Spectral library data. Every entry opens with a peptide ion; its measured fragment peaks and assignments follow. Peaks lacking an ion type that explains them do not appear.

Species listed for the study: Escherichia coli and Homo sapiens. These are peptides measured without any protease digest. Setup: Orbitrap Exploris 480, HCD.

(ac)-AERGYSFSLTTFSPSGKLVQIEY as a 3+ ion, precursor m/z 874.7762
120.081 ; intensité 100.0 <immonium F>
136.076 ; intensité 54.0 <immonium Y>
182.081 ; intensité 51.5 <y1>
185.092 ; intensité 24.3 <internal SP>
186.124 ; intensité 10.1 <internal GK>
197.129 ; intensité 22.3 <internal LT-18>
214.155 ; intensité 11.5 <internal QI-28>
215.139 ; intensité 20.6 <internal LT>
228.135 ; intensité 14.7 <internal VQ>
235.108 ; intensité 10.8 <internal SF>
242.150 ; intensité 13.2 <internal QI>
243.134 ; intensité 35.0 <internal IE>
293.113 ; intensité 99.4 <y2-18>
311.125 ; intensité 15.6 <y2>
370.209 ; intensité 27.0 <internal PSGK>
461.707 ; intensité 18.1 <b8-18^2>
466.269 ; intensité 13.1 <y8-18^2>
470.713 ; intensité 11.3 <b8^2>
483.294 ; intensité 11.6 <internal PSGKL>
518.249 ; intensité 13.8 <b9-18^2>
568.772 ; intensité 19.8 <b10-18^2>
577.778 ; intensité 12.5 <b10^2>
582.362 ; intensité 28.9 <internal PSGKLV>
619.292 ; intensité 54.9 <b5>
706.315 ; intensité 18.9 <b6>
853.382 ; intensité 42.7 <b7>
922.404 ; intensité 37.0 <b8-18>
940.416 ; intensité 61.2 <b8>
977.488 ; intensité 16.3 <b18-18^2>
986.496 ; intensité 35.7 <b18^2>
1025.507 ; intensité 16.3 <a9>
1036.035 ; intensité 21.9 <b19^2>
1036.535 ; intensité 31.8 <b19^2+i>
1053.502 ; intensité 60.0 <b9>
1100.068 ; intensité 21.6 <b20^2>
1133.619 ; intensité 46.3 <y10>
1136.540 ; intensité 17.2 <b10-18>
1154.547 ; intensité 39.2 <b10>
1220.653 ; intensité 18.9 <y11>
1237.590 ; intensité 31.9 <b11-18>
1255.601 ; intensité 35.7 <b11>
1374.670 ; intensité 11.6 <a12>
1402.664 ; intensité 34.1 <b12>
1461.705 ; intensité 12.9 <a13>
1489.700 ; intensité 52.7 <b13>
P(correct): 99%

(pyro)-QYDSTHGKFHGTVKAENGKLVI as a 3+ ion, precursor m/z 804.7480
110.071 ; intensité 63.1 <immonium H>
213.160 ; intensité 51.8 <y2-18>
231.171 ; intensité 68.3 <y2>
390.128 ; intensité 21.9 <b3>
592.760 ; intensité 66.2 <b10^2>
621.271 ; intensité 24.1 <b11^2>
671.796 ; intensité 41.8 <b12^2>
687.270 ; intensité 27.2 <a6>
712.335 ; intensité 21.2 <b13-18^2>
715.270 ; intensité 45.1 <b6>
721.330 ; intensité 50.2 <b13^2>
785.382 ; intensité 44.3 <b14^2>
798.755 ; intensité 29.1 <p-18^3>
799.083 ; intensité 48.0 <p-17^3>
811.888 ; intensité 19.5 <b15-18^2>
820.892 ; intensité 19.1 <b15^2>
840.491 ; intensité 32.6 <y16-18^2>
843.494 ; intensité 21.1 <y8>
885.432 ; intensité 37.9 <b16^2>
900.382 ; intensité 29.3 <b8>
942.434 ; intensité 39.7 <b17^2>
962.435 ; intensité 22.8 <b18-17^2>
970.952 ; intensité 57.7 <b18^2>
1026.488 ; intensité 38.1 <b19-17^2>
1029.440 ; intensité 21.5 <b9-18>
1035.000 ; intensité 100.0 <b19^2>
1047.450 ; intensité 24.2 <b9>
1082.539 ; intensité 35.2 <b20-18^2>
1091.547 ; intensité 59.1 <b20^2>
1184.514 ; intensité 29.3 <b10>
P(correct): 99%

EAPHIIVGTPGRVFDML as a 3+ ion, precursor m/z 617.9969
110.071 ; intensité 18.3 <immonium H>
120.081 ; intensité 29.0 <immonium F>
132.102 ; intensité 57.8 <y1>
155.083 ; intensité 6.7 <internal PG>
173.092 ; intensité 10.8 <a2>
235.119 ; intensité 34.0 <internal PH>
263.142 ; intensité 13.5 <y2>
348.202 ; intensité 15.7 <internal PHI>
417.189 ; intensité 17.7 <b4-18>
435.198 ; intensité 24.1 <b4>
461.286 ; intensité 11.9 <internal PHII>
467.745 ; intensité 28.7 <y8^2>
520.287 ; intensité 16.8 <a5>
530.273 ; intensité 23.6 <b5-18>
548.284 ; intensité 37.3 <b5>
560.357 ; intensité 9.2 <internal PHIIV>
643.357 ; intensité 28.4 <b6-18>
661.368 ; intensité 28.2 <b6>
672.346 ; intensité 42.7 <internal PGRVFD>
742.430 ; intensité 10.9 <b7-18>
760.437 ; intensité 17.1 <b7>
786.419 ; intensité 31.3 <b15-18^2>
795.426 ; intensité 30.6 <b15^2>
799.447 ; intensité 11.6 <b8-18>
817.460 ; intensité 21.0 <b8>
837.431 ; intensité 15.3 <y7>
918.505 ; intensité 10.5 <b9>
934.481 ; intensité 100.0 <y8>
1092.556 ; intensité 9.5 <y10>
1173.620 ; intensité 13.3 <y11-18>
P(correct): 99%